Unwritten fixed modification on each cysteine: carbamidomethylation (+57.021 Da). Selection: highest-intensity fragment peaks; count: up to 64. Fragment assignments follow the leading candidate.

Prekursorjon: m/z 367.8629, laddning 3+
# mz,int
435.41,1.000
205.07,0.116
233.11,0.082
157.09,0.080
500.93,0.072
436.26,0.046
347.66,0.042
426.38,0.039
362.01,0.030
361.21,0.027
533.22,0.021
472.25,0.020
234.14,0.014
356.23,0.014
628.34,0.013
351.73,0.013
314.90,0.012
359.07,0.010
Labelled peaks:
- 472.25: y4
- 628.34: y6
- 435.41: y9++
- 500.93: y10++
- 233.11: b2
- 361.21: b4
- 205.07: a2
Ranking:
1) TMGALGVTHSK | 0.99
Mods: none
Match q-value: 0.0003
Residues the ladder does not order: G3-A4, G6-V7, T8-K11

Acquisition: Biological source: Magallana gigas. Recorded for this sample: material: gill mitochondria; extract: phosphoprotein-enriched mitochondrial proteins. Protease used: trypsin. Ions fragmented via CID. Low-resolution MS/MS; allow 0.5 m/z on fragment masses.